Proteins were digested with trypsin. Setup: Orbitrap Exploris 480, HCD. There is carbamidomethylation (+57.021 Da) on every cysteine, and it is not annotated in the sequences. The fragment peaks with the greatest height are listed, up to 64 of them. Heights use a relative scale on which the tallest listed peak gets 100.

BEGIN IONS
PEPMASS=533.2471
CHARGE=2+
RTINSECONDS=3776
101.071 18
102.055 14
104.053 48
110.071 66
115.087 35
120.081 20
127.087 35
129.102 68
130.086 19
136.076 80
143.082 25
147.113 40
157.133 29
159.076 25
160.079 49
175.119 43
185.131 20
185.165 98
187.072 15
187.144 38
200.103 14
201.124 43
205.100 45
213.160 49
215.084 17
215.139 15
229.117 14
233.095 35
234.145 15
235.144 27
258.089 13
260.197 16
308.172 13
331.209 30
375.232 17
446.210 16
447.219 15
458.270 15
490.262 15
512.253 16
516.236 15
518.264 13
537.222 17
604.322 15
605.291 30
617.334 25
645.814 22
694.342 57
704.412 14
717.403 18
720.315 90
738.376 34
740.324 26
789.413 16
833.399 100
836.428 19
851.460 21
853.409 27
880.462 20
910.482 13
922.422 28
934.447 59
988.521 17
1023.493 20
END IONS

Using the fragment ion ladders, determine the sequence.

The precursor sits at m/z 533.2471 with charge 2+, so the neutral mass is 1064.480 Da.

y ions in order from the C-terminus, measured from water plus a proton (19.018):
y1 175.119: +156.101 = R
y3 375.232: +200.113 = a gap (could be L/I + S, or T + V, in either order)
y4 490.262: +115.030 = D
y5 605.291: +115.029 = D
y6 720.315: +115.024 = D
y7 833.399: +113.084 = L/I
y8 934.447: +101.048 = T
Final y -> MH+: 131.04 = M

What the steps support is MTLDDD[200.113]R; they leave the rest open. Read L as L or I.

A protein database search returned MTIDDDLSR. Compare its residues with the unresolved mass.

200.113 Da is LS, whose residues add up to 200.116.
The peptide's calculated mass is 1064.481 Da.

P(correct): 0.99
Fragment annotation:
833.399,y_7
720.315,y_6
934.447,y_8
104.053,M immonium
205.100,a_2
175.119,y_1
233.095,b_2
605.291,y_5
375.232,y_3
215.084,b_2-18
490.262,y_4